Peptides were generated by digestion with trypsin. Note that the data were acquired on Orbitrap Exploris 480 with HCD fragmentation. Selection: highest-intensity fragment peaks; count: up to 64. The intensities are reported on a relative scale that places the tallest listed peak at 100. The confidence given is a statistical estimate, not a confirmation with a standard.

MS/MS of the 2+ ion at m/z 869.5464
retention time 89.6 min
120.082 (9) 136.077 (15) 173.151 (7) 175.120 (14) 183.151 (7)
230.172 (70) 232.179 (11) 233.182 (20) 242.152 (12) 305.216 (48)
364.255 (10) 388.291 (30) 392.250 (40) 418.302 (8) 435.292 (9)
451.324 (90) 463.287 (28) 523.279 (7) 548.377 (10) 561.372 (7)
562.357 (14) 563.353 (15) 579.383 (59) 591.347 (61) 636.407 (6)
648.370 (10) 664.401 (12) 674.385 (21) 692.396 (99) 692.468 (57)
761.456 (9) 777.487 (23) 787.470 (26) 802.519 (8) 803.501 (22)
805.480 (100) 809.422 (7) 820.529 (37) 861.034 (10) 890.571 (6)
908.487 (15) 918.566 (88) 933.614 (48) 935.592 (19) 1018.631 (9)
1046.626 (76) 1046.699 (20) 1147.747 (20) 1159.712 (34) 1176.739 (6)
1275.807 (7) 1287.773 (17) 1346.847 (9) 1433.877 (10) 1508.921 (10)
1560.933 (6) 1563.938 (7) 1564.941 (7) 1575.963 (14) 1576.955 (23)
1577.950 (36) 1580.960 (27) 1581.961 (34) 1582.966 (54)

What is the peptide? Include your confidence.
(tmtpro)-SAQTILQLQK(tmtpro) [almost certain]

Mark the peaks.
242.152 -> int. LQ; 305.216 -> tag ion; 364.255 -> a1; 392.250 -> b1; 435.292 -> a2; 451.324 -> y1; 463.287 -> b2; 561.372 -> y2-18; 562.357 -> y2-17; 563.353 -> a3; 579.383 -> y2; 591.347 -> b3; 664.401 -> a4; 674.385 -> b4-18; 692.396 -> b4; 692.468 -> y3; 777.487 -> a5; 787.470 -> b5-18; 802.519 -> y4-18; 803.501 -> y4-17; 805.480 -> b5; 820.529 -> y4; 861.034 -> precursor-17^2+; 890.571 -> a6; 918.566 -> b6; 933.614 -> y5; 1018.631 -> a7; 1046.626 -> b7; 1046.699 -> y6; 1147.747 -> y7; 1159.712 -> b8; 1275.807 -> y8; 1287.773 -> b9; 1346.847 -> y9

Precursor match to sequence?
The theoretical m/z is 869.5396, which gives an error of +7.9 ppm.

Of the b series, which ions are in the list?
b1, b2, b3, b4, b5, b6, b7, b8 and b9.